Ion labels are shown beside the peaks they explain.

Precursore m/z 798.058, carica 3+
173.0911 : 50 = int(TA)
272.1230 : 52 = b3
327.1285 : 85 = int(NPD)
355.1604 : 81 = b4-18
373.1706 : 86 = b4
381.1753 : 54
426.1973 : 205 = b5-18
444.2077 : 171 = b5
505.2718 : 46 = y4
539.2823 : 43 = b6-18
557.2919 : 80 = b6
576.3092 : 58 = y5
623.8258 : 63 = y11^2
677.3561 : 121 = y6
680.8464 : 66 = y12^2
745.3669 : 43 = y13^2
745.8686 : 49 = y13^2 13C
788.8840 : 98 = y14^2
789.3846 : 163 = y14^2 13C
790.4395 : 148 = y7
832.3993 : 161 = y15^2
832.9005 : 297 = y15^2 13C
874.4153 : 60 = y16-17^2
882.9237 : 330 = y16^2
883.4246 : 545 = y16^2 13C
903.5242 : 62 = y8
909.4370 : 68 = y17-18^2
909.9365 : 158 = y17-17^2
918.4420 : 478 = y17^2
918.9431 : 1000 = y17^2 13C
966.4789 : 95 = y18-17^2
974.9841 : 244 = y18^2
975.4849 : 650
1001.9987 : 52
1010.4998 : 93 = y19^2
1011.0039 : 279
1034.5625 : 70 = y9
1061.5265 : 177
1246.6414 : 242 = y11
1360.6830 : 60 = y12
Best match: GDVTAIATSSENPDMILTASRDK (confidence 0.99)
Mods: none | Elemental formula: C98H166N28O39S | Intensity explained: 82% | Bonds covered: 16 of 22 | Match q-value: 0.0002 | Measured neutral mass: 2391.152 Da | Order not shown by the fragments: G1-V3, P13-D14, S20-K23

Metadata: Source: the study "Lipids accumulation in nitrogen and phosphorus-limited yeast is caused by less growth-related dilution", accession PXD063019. Species listed for the study: Yarrowia lipolytica and Rhodotorula toruloides. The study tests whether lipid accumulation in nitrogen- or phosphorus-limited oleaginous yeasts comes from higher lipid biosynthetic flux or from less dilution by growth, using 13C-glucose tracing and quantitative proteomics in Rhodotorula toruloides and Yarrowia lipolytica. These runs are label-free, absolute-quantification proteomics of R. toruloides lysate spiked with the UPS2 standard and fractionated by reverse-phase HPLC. Sample conditions: strain: IFO0880; material: cells; method: label-free data-dependent acquisition, Orbitrap Fusion Lumos. Digestion was done with trypsin. Fragmentation technique: HCD.